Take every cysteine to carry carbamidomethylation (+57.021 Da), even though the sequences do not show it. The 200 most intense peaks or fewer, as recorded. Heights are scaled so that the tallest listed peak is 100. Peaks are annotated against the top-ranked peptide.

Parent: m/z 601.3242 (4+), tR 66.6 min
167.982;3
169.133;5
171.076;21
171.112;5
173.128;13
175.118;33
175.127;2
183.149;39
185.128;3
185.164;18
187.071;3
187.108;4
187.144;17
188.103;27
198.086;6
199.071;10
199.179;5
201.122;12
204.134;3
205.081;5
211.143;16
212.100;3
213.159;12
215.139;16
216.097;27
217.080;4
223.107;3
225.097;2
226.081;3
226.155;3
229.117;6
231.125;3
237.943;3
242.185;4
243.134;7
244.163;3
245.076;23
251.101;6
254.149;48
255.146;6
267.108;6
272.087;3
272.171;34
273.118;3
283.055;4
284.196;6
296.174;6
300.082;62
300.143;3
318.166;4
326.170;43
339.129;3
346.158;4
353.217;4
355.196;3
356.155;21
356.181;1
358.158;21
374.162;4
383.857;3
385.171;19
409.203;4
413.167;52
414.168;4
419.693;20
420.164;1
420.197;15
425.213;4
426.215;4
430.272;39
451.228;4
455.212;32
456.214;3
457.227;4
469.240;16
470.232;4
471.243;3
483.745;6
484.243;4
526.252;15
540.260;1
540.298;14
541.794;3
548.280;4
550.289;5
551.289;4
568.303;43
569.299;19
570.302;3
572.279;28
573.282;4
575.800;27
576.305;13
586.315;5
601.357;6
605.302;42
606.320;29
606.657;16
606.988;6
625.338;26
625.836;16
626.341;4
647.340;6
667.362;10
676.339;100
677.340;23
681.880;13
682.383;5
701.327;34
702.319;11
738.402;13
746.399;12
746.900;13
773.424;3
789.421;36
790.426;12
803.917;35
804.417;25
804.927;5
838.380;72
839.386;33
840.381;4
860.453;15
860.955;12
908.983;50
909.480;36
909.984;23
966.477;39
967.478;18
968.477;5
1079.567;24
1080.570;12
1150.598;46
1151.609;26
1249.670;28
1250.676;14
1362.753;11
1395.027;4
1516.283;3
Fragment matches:
171.112 → internal-VA
175.118 → y(1)
183.149 → internal-PL-CO
185.128 → internal-AL
185.164 → internal-IV-CO
187.144 → internal-TI-CO
188.103 → a(2)
198.086 → b(2)-H2O
199.071 → b(2)-NH3
201.122 → internal-LD-CO
211.143 → internal-PL
213.159 → internal-IV
215.139 → internal-TI
216.097 → b(2)
217.080 → internal-DE-CO
223.107 → internal-SY-CO
229.117 → internal-LD
242.185 → internal-LK
243.134 → internal-EL
245.076 → internal-DE
251.101 → internal-SY
267.108 → internal-HE
273.118 → b(3)
284.196 → internal-LVA
326.170 → internal-PLD
356.155 → b(4)-H2O
358.158 → internal-LDE
374.162 → b(4)
419.693 → y(6)²⁺
420.197 → y(6)²⁺ 13C
425.213 → y(3)
455.212 → internal-PLDE
456.214 → internal-PLDE 13C
457.227 → internal-DELV
469.240 → b(5)-H2O
470.232 → b(5)-NH3
471.243 → internal-LDEL
483.745 → y(7)²⁺
484.243 → y(7)²⁺ 13C
568.303 → b(6)-H2O
569.299 → b(6)-NH3
570.302 → b(6)-NH3 13C
572.279 → y(4)
573.282 → y(4) 13C
575.800 → y(9)²⁺
576.305 → y(9)²⁺ 13C
586.315 → b(6)
606.320 → y(15)³⁺
606.657 → y(15)³⁺ 13C
606.988 → y(15)³⁺ 13C2
625.338 → y(10)²⁺
625.836 → y(10)²⁺ 13C
626.341 → y(10)²⁺ 13C2
667.362 → internal-PLDELV
681.880 → y(11)²⁺
682.383 → y(11)²⁺ 13C
701.327 → y(5)
746.399 → y(12)²⁺
746.900 → y(12)²⁺ 13C
803.917 → y(13)²⁺
804.417 → y(13)²⁺ 13C
838.380 → y(6)
839.386 → y(6) 13C
860.453 → y(14)²⁺
860.955 → y(14)²⁺ 13C
908.983 → y(15)²⁺
909.480 → y(15)²⁺ 13C
909.984 → y(15)²⁺ 13C2
966.477 → y(7)
967.478 → y(7) 13C
968.477 → y(7) 13C2
1079.567 → y(8)
1080.570 → y(8) 13C
1150.598 → y(9)
1151.609 → y(9) 13C
1249.670 → y(10)
1250.676 → y(10) 13C
1362.753 → y(11)
Likeliest peptide: NTGTIVPLDELVALKHEFSYR
Confidence in the match: very strong, 99%
Competing matches: none close
Mods: none | Matched intensity: 66% | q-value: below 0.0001 | Organism: Phaeodactylum tricornutum | Measured neutral mass: 2401.268 Da | Stretches of unproven order: N1-T2, I5-V6, S19-Y20

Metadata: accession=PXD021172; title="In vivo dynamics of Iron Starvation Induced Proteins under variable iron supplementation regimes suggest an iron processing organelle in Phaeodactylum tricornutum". Species of origin: Phaeodactylum tricornutum. The sample: material: cells. Cleavage enzyme: trypsin. Data were collected on Q Exactive Plus.